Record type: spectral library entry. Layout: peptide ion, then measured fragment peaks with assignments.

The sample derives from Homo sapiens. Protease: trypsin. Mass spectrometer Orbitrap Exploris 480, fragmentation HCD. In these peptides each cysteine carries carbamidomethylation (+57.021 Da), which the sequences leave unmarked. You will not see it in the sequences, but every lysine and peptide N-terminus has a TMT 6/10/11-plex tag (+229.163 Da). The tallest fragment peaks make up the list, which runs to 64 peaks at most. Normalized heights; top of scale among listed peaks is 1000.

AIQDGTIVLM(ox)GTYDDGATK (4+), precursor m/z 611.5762
110.07 244, 113.07 57,
120.08 470, 133.04 57,
136.08 392 = imm Y, 141.07 53,
169.13 91, 172.10 53,
175.12 137, 180.10 90,
185.17 51, 197.13 52,
205.06 101 = internal M(ox)G, 230.17 515 = whole tag,
248.18 153, 261.13 52 = internal LM(ox),
273.21 55 = a_1, 301.21 116 = b_1,
343.26 49, 376.28 746 = y_1,
385.22 62, 408.23 57,
414.29 231 = b_2, 432.76 60,
441.77 116, 455.77 107,
473.33 104, 477.32 679 = y_2,
505.31 87, 513.28 107,
530.35 74 = y_3-18, 542.35 160 = b_3,
545.33 52, 548.36 112 = y_3,
584.36 68, 586.31 64,
587.31 85, 599.88 63,
605.38 161 = y_4, 613.34 1000,
657.38 197 = b_4, 702.40 111 = y_5-18,
714.40 152 = b_5, 715.39 81,
720.41 100 = y_5, 759.39 66,
771.42 90, 787.45 146 = a_6,
797.44 342 = b_6-18, 799.43 64,
815.45 458 = b_6, 817.43 175 = y_6-18,
835.43 68 = y_6, 928.52 240 = b_7,
1024.44 60, 1027.60 174 = b_8,
1201.62 71, 2416.24 64,
2465.86 55
Assignment confidence: 99%

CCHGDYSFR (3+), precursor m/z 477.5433
110.07 1000 = imm H, 112.09 28 = imm R-17,
113.79 17, 115.09 26,
116.02 89, 116.07 20,
120.08 146 = imm F, 133.04 82 = imm C(cam),
136.08 127 = imm Y, 158.09 68 = y_1-17,
173.15 19, 175.12 170 = y_1,
176.16 18, 179.09 24,
190.10 40, 207.11 49 = internal SF-28,
230.17 156 = whole tag, 235.11 25 = internal SF,
247.20 19, 248.18 26,
251.10 38 = internal YS, 257.17 47,
270.10 19, 284.65 34,
304.14 15, 305.16 75 = y_2-17,
321.64 27, 322.19 35 = y_2,
330.15 573, 330.20 29,
336.12 25 = internal GDY, 343.11 35,
344.15 56 = b_3^2, 362.21 83 = a_1,
372.66 50 = b_4^2, 376.28 89,
390.20 225 = b_1, 392.19 63 = y_3-17,
394.18 27, 405.14 30,
407.23 112, 409.22 87 = y_3,
423.74 19, 430.17 172 = b_5^2,
441.20 40 = y_7^2, 459.22 81,
497.70 23, 512.20 20 = y_8-18^2,
513.33 74, 522.24 261 = a_2,
550.23 260 = b_2, 552.23 20,
554.28 29 = y_4-18, 572.28 286 = y_4,
670.29 21, 687.31 107 = y_5,
727.32 18, 744.33 303 = y_6,
754.32 25, 881.40 27,
933.54 47
Assignment confidence: 99%

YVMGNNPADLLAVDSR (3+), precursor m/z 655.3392
110.07 276, 120.08 699,
133.04 46, 136.08 72 = imm Y,
141.10 48, 175.12 67 = y_1,
227.10 32, 227.86 29,
230.17 357 = whole tag, 245.12 30 = y_2-17,
248.18 73, 253.09 38,
262.15 311 = y_2, 273.21 63,
284.12 125 = internal PAD, 285.13 27,
286.14 45 = internal AVD, 301.21 198,
344.25 95, 365.24 31 = a_1,
372.24 520, 376.28 166,
377.18 38 = y_3, 393.23 98 = b_1,
412.77 34, 454.73 59,
463.31 62, 469.30 58,
473.34 47, 476.25 45 = y_4,
492.30 164 = b_2, 493.30 30,
519.81 219, 528.34 203,
538.32 126, 539.33 52,
547.28 115 = y_5, 555.35 35,
556.33 1000, 569.34 64,
587.77 40, 592.35 52,
609.39 107, 623.34 90 = b_3,
625.37 38, 627.40 772,
634.87 51, 637.39 86,
660.36 106 = y_6, 680.37 90 = b_4,
756.90 34, 765.40 36,
766.41 51 = a_5, 773.45 61 = y_7,
794.41 180 = b_5, 800.92 35,
811.43 41, 863.44 31,
880.46 51 = a_6, 888.48 141 = y_8,
891.43 49 = b_6-17, 908.45 213 = b_6,
959.52 59 = y_9, 1056.56 46 = y_10
Assignment confidence: 99%

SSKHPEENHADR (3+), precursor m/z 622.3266
110.07 543 = imm H, 112.09 102 = imm R-17,
113.07 61, 156.12 71,
158.09 76 = y_1-17, 159.13 80,
173.15 62, 175.12 1000 = y_1,
176.16 71, 230.17 434 = whole tag,
317.21 86 = b_1, 367.25 81,
381.25 136 = b_3^2, 435.78 629,
449.78 474 = b_4^2, 484.22 193 = y_8^2,
484.71 71, 492.93 65,
498.24 132 = y_4, 502.27 92,
562.83 127 = b_6^2, 564.63 76,
595.26 85 = y_5-17, 604.38 67,
612.29 221 = y_5, 616.32 112 = precursor-18^3,
616.65 163 = precursor-17^3, 627.35 115 = b_7^2,
684.37 316 = b_8^2, 713.43 81,
714.43 83, 733.49 64 = a_3,
738.90 74, 739.41 90,
740.43 65, 741.31 126,
743.44 103, 752.90 79 = b_9^2,
753.40 90 = b_9^2 M+1, 761.49 87 = b_3,
774.90 100 = y_11^2, 775.88 65,
788.41 71 = b_10^2, 793.31 132,
818.41 111, 836.89 68,
837.41 92 = b_11-17^2, 845.42 126,
845.93 332 = b_11^2, 853.92 350,
854.43 712, 870.36 115 = y_7,
870.55 105 = a_4, 898.55 157 = b_4,
950.39 97 = y_8-17, 967.42 766 = y_8,
1104.49 154 = y_9, 1105.47 98,
1533.70 90, 1548.71 66,
1550.72 77, 1551.70 60,
1552.72 69, 1554.71 62
Assignment confidence: 99%